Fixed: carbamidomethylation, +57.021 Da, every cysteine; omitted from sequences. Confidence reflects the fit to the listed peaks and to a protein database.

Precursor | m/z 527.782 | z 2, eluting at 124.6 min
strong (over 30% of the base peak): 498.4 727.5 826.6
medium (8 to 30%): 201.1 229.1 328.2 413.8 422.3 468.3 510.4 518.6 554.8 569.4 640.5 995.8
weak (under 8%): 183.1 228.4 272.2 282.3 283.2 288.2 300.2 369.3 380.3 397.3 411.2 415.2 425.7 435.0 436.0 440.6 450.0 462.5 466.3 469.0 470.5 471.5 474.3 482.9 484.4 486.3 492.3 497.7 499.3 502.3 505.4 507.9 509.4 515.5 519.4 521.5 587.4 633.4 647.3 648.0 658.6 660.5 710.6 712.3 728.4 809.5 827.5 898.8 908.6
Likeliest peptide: DLVSAFFQK [0.99]
Modified residues: none
Cleavages seen: 6 of 8
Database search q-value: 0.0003
Observed mass: 1053.549 Da
Explained peaks: 727.5 (y6) | 826.6 (y7) | 201.1 (a2) | 229.1 (b2) | 413.8 (y7²⁺) | 569.4 (y4) | 518.6 (prec-H2O²⁺) | 328.2 (b3) | 640.5 (y5) | 468.3 (b5-H2O) | 422.3 (y3) | 415.2 (b4) | 908.6 (b8) | 486.3 (b5) | 827.5 (y7 isotope) | 633.4 (b6) | 397.3 (b4-H2O) | 809.5 (y7-NH3) | 300.2 (a3) | 728.4 (y6 isotope)

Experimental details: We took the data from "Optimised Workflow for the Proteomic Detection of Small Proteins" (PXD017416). Species sampled: Bacillus subtilis subsp. subtilis str. 168. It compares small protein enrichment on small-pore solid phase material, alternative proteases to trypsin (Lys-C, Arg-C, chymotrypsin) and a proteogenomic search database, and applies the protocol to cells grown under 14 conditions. The sample: strain: 168 trp+; material: cells; extract: trypsin digest; method: LTQ Orbitrap Elite, CID. The digestion used trypsin. Which fragmentation method? CID. Low-resolution MS/MS; allow 0.5 m/z on fragment masses.